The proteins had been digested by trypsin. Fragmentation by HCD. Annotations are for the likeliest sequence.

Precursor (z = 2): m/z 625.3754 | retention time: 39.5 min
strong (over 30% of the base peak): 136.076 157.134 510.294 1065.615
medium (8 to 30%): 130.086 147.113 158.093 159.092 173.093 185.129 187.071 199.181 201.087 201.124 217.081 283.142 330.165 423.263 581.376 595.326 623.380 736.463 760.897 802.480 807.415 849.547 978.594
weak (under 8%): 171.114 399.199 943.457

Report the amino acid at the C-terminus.
That is lysine (K).

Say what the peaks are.
- y1 +K, 147.113
- y3 +YI, 423.263
- y4 +S, 510.294
- y5 +I, 623.380
- y6 +L, 736.463
- y7 +L, 849.547
- y8 +E, 978.594
- y9 +S, 1065.615
- b2 +AI, 185.129
- y1-NH3, 130.086
- a2, 157.134
- internal IS, 201.124
- internal SE, 217.081
- internal ISE, 330.165
- Imm-Y, 136.076

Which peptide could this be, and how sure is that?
{"AISELLISYIK": "99%"}

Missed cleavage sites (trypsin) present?
No site was missed.

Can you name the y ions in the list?
y1, y3, y4, y5, y6, y7, y8 and y9.